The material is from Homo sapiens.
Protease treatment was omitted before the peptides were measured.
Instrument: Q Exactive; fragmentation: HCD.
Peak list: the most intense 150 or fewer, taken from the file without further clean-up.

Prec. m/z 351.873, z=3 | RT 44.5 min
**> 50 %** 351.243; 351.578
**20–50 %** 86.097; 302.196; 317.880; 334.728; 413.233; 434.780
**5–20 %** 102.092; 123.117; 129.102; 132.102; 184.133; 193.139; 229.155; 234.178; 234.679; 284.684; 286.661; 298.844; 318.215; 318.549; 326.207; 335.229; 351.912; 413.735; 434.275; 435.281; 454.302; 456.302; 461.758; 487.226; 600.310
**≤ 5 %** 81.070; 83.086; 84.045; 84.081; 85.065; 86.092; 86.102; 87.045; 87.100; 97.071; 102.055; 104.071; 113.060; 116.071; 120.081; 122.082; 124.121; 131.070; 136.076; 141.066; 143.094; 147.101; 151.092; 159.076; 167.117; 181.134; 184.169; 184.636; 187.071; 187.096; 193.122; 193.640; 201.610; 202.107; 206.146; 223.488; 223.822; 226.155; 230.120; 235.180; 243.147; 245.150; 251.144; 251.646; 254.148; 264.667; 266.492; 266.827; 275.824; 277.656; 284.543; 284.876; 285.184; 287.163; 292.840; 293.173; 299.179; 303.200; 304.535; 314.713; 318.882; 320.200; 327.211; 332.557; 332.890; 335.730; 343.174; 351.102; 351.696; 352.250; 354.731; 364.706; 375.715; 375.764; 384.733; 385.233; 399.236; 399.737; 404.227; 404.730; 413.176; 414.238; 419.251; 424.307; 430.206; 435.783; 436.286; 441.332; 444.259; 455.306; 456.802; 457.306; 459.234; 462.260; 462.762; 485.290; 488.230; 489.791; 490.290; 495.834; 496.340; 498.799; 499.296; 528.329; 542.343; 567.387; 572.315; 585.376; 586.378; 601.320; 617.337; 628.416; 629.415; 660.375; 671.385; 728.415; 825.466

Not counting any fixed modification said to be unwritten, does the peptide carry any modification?
No, there is none to report.

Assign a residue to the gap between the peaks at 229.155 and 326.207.
The match is proline (P): gap 97.052, residue mass 97.053.

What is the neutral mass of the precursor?
The expression (m/z − 1.00728) × 3 evaluates to 1052.597 Da.

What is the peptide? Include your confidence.
* GERSGLKPPL - almost certain

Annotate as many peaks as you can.
imm E-H2O (84.045), imm K-NH3 (84.081), imm L/I (86.097), imm L/I isotope (87.100), imm E (102.055), y1 (132.102), a2 (159.076), b2 (187.071), y2 (229.155), y3 (326.207), y3 isotope (327.211), b3 (343.174), b7++ (364.706), b8-H2O++ (404.227), b8-H2O++ isotope (404.730), b4-NH3 (413.176), b8++ (413.233), b8++ isotope (413.735), b8++ 2nd isotope (414.238), b4 (430.206), y8++ (434.275), y4 (454.302), y4 isotope (455.306), a5 (459.234), b9++ (461.758), b9++ isotope (462.260), b9++ 2nd isotope (462.762), b5 (487.226), b5 isotope (488.230), y9-H2O++ (489.791), y9-H2O++ isotope (490.290), y9++ (498.799), y5 (567.387), a6 (572.315), b6 (600.310)

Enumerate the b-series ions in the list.
b2, b3, b4, b5, b6, b7, b8 and b9.

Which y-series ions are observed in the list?
y1, y2, y3, y4, y5, y8 and y9.

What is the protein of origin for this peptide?
Transforming acidic coiled-coil-containing protein 3 (TACC3, Q9Y6A5), residues 358 to 367.

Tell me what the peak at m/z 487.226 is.
The peak at m/z 487.226 is assigned to b5, which represents the first 5 residues (GERSG), charge 1+.